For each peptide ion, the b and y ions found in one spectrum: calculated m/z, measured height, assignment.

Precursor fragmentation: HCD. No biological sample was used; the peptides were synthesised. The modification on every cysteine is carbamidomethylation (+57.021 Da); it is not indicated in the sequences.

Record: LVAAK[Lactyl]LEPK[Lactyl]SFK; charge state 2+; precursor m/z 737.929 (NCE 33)
147.113 / 67 <y1>;
213.160 / 383 <b2>;
284.197 / 209 <b3>;
294.181 / 49 <y2>;
355.234 / 54 <b4>;
381.213 / 137 <y3>;
555.350 / 42 <b5>;
560.816 / 55 <y8^2>;
581.329 / 61 <y4>;
596.335 / 10 <y9^2>;
668.434 / 9 <b6>;
678.382 / 999 <y5>;
797.477 / 7 <b7>;
807.425 / 283 <y6>;
920.509 / 579 <y7>;
1120.625 / 232 <y8>;
1191.662 / 189 <y9>;
1262.699 / 303 <y10>;
1361.767 / 11 <y11>

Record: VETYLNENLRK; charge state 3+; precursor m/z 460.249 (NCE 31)
147.113 / 919 <y1>;
229.118 / 270 <b2>;
303.214 / 7 <y2>;
387.217 / 16 <y6^2>;
416.298 / 31 <y3>;
493.229 / 8 <b4>;
525.291 / 105 <y8^2>;
530.341 / 43 <y4>;
575.814 / 254 <y9^2>;
640.336 / 56 <y10^2>;
659.383 / 101 <y5>;
773.426 / 999 <y6>;
886.510 / 156 <y7>;
1049.574 / 8 <y8>

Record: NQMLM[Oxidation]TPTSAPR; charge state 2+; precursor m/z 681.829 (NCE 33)
175.119 / 267 <y1>;
243.109 / 999 <b2>;
272.172 / 793 <y2>;
343.209 / 64 <y3>;
374.149 / 447 <b3>;
430.241 / 59 <y4>;
487.233 / 53 <b4>;
495.258 / 33 <y9^2>;
531.289 / 42 <y5>;
624.807 / 34 <y11^2>;
628.341 / 731 <y6>;
634.269 / 21 <b5>;
729.389 / 518 <y7>;
876.424 / 623 <y8>;
989.508 / 423 <y9>;
1120.549 / 378 <y10>

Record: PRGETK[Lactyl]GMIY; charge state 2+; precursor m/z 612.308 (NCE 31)
182.081 / 299 <y1>;
254.161 / 71 <b2>;
295.165 / 287 <y2>;
371.198 / 26 <b6^2>;
399.709 / 611 <b7^2>;
426.206 / 53 <y3>;
440.225 / 56 <b4>;
465.229 / 231 <b8^2>;
741.389 / 90 <b6>;
798.410 / 459 <b7>;
929.451 / 999 <b8>;
1042.535 / 199 <b9>

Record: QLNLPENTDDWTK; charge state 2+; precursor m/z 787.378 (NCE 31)
147.113 / 579 <y1>;
242.150 / 610 <b2>;
248.160 / 61 <y2>;
356.193 / 774 <b3>;
434.240 / 47 <y3>;
469.277 / 137 <b4>;
549.267 / 160 <y4>;
553.243 / 189 <y9^2>;
609.786 / 51 <y10^2>;
664.294 / 75 <y5>;
723.349 / 24 <y12^2>;
765.341 / 65 <y6>;
879.384 / 143 <y7>;
910.463 / 16 <b8>;
1008.427 / 77 <y8>;
1105.480 / 999 <y9>;
1218.564 / 35 <y10>;
1332.607 / 308 <y11>;
1445.691 / 25 <y12>

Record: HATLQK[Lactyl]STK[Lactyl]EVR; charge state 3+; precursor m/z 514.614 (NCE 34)
175.119 / 419 <y1>;
209.103 / 310 <b2>;
274.187 / 188 <y2>;
310.151 / 110 <b3>;
403.230 / 183 <y3>;
423.235 / 194 <b4>;
551.294 / 316 <b5>;
704.394 / 403 <y5>;
791.426 / 999 <y6>;
991.542 / 135 <y7>

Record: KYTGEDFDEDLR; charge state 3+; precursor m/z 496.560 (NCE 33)
175.119 / 999 <y1>;
288.203 / 939 <y2>;
403.230 / 266 <y3>;
532.273 / 455 <y4>;
579.277 / 139 <b5>;
647.299 / 548 <y5>;
794.368 / 280 <y6>;
909.395 / 314 <y7>;
1095.459 / 126 <y9>